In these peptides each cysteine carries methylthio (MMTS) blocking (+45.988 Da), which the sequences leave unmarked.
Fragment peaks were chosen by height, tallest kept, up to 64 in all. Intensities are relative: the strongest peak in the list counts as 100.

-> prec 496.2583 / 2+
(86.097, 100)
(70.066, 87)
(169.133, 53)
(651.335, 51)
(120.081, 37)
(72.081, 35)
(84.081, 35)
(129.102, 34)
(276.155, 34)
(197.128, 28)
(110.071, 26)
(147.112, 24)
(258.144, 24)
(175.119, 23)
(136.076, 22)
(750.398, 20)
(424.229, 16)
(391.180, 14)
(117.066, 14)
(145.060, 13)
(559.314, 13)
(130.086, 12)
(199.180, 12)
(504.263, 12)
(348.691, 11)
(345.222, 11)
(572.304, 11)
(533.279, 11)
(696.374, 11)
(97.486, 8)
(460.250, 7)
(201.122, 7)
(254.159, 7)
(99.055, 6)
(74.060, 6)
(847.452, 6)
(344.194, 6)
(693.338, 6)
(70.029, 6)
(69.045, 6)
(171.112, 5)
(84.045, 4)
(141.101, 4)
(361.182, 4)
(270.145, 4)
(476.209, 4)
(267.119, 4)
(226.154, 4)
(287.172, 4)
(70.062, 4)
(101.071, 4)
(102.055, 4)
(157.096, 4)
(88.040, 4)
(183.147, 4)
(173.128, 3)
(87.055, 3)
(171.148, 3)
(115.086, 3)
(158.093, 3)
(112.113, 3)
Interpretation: GSPVFIDEK (99%)
Modifications: none | Chemical formula: C45H70N10O15 | Calculated monoisotopic mass: 990.5022 Da | Precursor error: -0.2 ppm | Matched intensity: 72% | Cleavages seen: 7 of 8 | Protein match: K(+)/H(+) antiporter 1 (KHA1, P40309) | Organism: Saccharomyces cerevisiae | Observed mass: 990.502 Da | Order not fixed by the main ion series: G1-S2
What each peak is: 70.07 (imm. P), 72.08 (imm. V), 84.05 (imm. E-H2O), 84.08 (imm. K-NH3), 86.10 (imm. L/I), 88.04 (imm. D), 102.06 (imm. E), 117.07 (a2), 120.08 (imm. F), 129.10 (y1-H2O), 130.09 (y1-NH3), 145.06 (b2), 147.11 (y1), 169.13 (int(PV-CO)), 197.13 (int(PV)), 258.14 (y2-H2O), 276.16 (y2), 344.19 (int(PVF)), 391.18 (y3), 424.23 (y7(2+)), 504.26 (y4), 572.30 (int(PVFID)), 651.34 (y5), 750.40 (y6), 847.45 (y7)

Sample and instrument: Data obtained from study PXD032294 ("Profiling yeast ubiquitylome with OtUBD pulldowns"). The sample comes from Saccharomyces cerevisiae. Sample details: material: whole cell lysate, affinity pulldown eluate; medium: YPD; time: mid-exponential phase. The protease here was trypsin. MS/MS acquired on Q Exactive.